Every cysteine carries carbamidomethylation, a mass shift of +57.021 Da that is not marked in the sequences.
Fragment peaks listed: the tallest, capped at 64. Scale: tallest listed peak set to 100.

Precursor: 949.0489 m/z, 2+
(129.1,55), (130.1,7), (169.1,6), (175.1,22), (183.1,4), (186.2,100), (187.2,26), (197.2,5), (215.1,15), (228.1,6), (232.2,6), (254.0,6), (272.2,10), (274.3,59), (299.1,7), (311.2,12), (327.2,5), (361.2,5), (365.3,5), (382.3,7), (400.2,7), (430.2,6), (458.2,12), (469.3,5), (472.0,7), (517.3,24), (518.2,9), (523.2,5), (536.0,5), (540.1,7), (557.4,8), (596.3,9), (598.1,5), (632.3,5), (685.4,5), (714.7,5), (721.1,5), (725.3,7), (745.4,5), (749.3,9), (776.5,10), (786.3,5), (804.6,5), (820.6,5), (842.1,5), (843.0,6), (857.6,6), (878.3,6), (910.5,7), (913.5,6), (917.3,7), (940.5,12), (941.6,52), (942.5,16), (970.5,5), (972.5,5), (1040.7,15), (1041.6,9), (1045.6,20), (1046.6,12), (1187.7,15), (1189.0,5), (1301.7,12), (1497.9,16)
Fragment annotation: y1 at 175.1 | y2 at 274.3 | y4 at 517.3 | y5 at 632.3 | y6 at 745.4 | y8 at 941.6 | y9 at 1040.7 | y10 at 1187.7 | y11 at 1301.7 | y13 at 1497.9 | y13^2+ at 749.3 | y15^2+ at 842.1 | b2 at 215.1 | b3 at 272.2 | b4 at 400.2 | b6 at 596.3 | b8 at 857.6 | b2-H2O at 197.2 | b4-H2O at 382.3 | a5 at 469.3 | y4 iso1 at 518.2 | y8 iso1 at 942.5 | y9 iso1 at 1041.6
Match: TLGKPVNFVPVIDKDVR
Certainty: very high, 99%
PTMs: none | Monoisotopic mass: 1896.0833 Da | Precursor error: -0.0 ppm | Explained intensity: 43% | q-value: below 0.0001

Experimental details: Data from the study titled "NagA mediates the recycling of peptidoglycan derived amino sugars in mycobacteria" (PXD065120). This sample is of Mycolicibacterium smegmatis origin. Recorded for this sample: material: whole cells; medium: Middlebrook 7H9; time: mid-exponential phase (OD600 0.8); genotype: nagA deletion mutant. Digest: trypsin. Acquisition was done on Orbitrap Fusion. Fragments were measured at unit resolution, so match them within 0.5 m/z.